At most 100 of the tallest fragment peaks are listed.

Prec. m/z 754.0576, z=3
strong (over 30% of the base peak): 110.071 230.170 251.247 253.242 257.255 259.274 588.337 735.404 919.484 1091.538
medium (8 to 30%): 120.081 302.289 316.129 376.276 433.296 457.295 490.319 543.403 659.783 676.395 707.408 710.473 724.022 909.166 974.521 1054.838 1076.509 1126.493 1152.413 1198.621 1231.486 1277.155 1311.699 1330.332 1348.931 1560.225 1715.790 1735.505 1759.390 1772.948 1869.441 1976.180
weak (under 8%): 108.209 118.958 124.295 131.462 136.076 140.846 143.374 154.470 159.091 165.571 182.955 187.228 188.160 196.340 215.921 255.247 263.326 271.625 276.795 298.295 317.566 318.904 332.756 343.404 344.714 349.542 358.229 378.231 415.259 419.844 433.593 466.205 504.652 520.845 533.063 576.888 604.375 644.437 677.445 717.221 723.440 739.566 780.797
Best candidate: [TMT6plex]-GAVMFPGSDHIDQWNK[TMT6plex]
Chance of being right: 99%
Calculated mass: 2259.1512 Da | Error: -0.1 ppm | Measured neutral mass: 2259.151 Da | Order not shown by the fragments: G1-A2, P6-D9, H10-I11, D12-Q13
Annotated peaks: 110.07 imm. H, 120.08 imm. F, 159.09 imm. W, 230.17 cleaved tag, 358.23 b_2, 376.28 y_1, 457.30 b_3, 490.32 y_2, 588.34 b_4, 676.40 y_3, 707.41 a_5, 735.40 b_5, 919.48 y_5, 1091.54 b_9

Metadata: Sample origin: Mytilus galloprovincialis. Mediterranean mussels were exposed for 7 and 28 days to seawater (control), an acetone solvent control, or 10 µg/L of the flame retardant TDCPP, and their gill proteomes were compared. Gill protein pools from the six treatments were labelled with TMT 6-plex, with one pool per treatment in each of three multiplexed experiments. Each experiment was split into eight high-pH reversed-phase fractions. Conditions of this sample: run type: fraction series; material: gills; mixed conditions: control, solvent control (acetone) and TDCPP 10 µg/L at 7 and 28 days; extract: high pH reversed-phase peptide fraction; fraction: fraction 7. The proteins had been digested by trypsin. Acquisition was done on LTQ Orbitrap Elite.